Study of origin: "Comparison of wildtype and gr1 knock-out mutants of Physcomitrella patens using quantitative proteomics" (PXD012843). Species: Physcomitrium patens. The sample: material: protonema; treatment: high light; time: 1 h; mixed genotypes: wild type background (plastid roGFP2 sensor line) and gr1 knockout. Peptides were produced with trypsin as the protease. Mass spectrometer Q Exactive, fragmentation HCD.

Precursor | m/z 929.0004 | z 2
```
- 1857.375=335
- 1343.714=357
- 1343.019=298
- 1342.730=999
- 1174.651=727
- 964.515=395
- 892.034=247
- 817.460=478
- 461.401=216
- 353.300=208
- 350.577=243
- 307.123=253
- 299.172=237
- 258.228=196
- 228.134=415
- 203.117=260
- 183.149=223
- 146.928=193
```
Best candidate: LNADTPAPIFGGSTGGLLR
Conf.: fairly confident, 90%
Modified residues: none
Elemental formula: C82H133N23O26
Monoisotopic mass: 1855.9792 Da
Precursor mass error: +3.8 ppm
Share of listed intensity explained: 52%
Measured neutral mass: 1855.986 Da
Specificity: one end was not made by the enzyme
Matched peaks: b2 (228.134) | b3 (299.172) | y9 (817.460) | y10 (964.515) | y12 (1174.651) | y14 (1342.730)